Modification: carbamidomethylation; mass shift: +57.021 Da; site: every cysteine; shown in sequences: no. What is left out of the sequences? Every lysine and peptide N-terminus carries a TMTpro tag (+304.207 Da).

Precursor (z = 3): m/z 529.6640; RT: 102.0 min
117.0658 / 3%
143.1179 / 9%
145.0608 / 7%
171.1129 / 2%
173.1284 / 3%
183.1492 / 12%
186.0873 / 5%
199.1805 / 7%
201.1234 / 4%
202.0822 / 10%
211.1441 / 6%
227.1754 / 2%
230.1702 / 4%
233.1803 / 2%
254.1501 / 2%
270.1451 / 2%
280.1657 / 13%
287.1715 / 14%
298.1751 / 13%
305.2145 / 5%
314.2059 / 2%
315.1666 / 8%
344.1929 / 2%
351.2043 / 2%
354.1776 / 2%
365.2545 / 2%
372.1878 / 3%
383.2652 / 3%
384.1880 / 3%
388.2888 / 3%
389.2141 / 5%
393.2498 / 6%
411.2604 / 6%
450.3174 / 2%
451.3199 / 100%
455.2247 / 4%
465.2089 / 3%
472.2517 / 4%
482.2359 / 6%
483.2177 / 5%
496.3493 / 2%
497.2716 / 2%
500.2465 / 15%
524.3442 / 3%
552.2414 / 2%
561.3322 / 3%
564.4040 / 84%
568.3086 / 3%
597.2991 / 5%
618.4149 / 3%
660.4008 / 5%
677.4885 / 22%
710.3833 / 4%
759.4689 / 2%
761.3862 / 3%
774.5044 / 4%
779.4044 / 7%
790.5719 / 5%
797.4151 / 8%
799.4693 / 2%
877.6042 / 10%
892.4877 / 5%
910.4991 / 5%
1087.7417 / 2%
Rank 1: YQSNIIIK
Estimated confidence: 0.80
Could also be: YQNSIIIK, probability 0.10
Measured neutral mass: 1585.970 Da
Labelled peaks, assuming the first: 199.1805 internal II-CO, 202.0822 internal SN, 227.1754 internal II, 305.2145 cleaved tag, 315.1666 internal SNI, 451.3199 y1, 564.4040 y2, 677.4885 y3, 779.4044 b4-H2O, 790.5719 y4, 797.4151 b4, 892.4877 b5-H2O, 910.4991 b5

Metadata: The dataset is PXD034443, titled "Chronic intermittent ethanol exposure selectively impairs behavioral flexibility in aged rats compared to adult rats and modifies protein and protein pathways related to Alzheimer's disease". The analysed material came from Rattus norvegicus. Sample conditions: material: hippocampus; time: aged (70 weeks old at start); tmt mix: ethanol gavage and water gavage rats; fraction: 4. Proteolysis: trypsin. Source instrument: Q Exactive HF.